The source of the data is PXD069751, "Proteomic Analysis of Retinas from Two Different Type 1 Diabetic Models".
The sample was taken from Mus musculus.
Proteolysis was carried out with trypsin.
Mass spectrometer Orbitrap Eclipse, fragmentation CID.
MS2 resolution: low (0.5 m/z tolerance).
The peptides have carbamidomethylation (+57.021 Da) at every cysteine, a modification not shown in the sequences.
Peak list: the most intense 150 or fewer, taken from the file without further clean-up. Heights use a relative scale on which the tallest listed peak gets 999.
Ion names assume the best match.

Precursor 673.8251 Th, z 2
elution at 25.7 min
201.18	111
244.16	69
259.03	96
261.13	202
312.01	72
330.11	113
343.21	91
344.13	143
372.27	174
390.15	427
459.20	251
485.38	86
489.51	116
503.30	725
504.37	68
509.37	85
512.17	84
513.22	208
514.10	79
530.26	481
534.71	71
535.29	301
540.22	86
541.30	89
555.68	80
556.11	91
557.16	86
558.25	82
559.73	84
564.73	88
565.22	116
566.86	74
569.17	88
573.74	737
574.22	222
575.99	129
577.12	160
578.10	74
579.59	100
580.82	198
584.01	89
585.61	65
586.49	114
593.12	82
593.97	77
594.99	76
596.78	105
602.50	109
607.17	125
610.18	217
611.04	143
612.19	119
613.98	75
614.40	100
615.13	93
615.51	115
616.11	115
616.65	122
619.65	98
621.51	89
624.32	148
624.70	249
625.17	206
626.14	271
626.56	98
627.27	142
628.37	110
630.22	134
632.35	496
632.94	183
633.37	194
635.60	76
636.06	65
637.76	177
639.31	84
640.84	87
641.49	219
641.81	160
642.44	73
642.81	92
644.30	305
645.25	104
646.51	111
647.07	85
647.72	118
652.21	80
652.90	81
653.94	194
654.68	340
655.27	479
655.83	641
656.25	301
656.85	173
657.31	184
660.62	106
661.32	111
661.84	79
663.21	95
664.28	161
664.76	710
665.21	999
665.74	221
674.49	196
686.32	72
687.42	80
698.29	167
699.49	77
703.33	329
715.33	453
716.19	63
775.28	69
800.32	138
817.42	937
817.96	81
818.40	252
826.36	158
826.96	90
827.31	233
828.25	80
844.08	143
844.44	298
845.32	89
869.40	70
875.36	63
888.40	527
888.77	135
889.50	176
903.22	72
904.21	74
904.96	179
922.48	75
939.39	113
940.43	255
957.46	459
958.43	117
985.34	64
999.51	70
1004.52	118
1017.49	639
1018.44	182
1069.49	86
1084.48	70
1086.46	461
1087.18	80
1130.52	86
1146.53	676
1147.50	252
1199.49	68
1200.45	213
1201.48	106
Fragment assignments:
ion	m/z
y(2)	261.13
y(3)	390.15
y(4)	503.30
y(5)	632.35
y(6)	703.33
y(7)	817.42
y(8)	888.40
y(9)	1017.49
y(9)++	509.37
y(10)	1146.53
y(10)++	573.74
b(2)	201.18
b(3)	330.11
b(4)	459.20
b(5)	530.26
b(6)	644.30
b(7)	715.33
b(8)	844.44
b(9)	957.46
b(10)	1086.46
b(11)	1200.45
y(2)-NH3	244.16
y(6)-NH3	686.32
y(9)-H2O	999.51
b(3)-H2O	312.01
b(5)-H2O	512.17
b(7)-NH3	698.29
b(8)-H2O	826.36
b(8)-NH3	827.31
b(9)-NH3	940.43
b(10)-NH3	1069.49
a(7)	687.42
prec-H2O++	665.21
y(4) 13C	504.37
b(6) 13C	645.25
b(7)-NH3 13C	699.49
b(7) 13C	716.19
b(8)-NH3 13C	828.25
b(8) 13C	845.32
b(9) 13C	958.43
y(9) 13C	1018.44
y(10) 13C	1147.50
b(11) 13C	1201.48
First choice: SLEEANAELENK - 99%
Cleavages seen: 10 of 11; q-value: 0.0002; Protein: Keratin, type I cytoskeletal 12 (Krt12, Q64291); Location: 139-150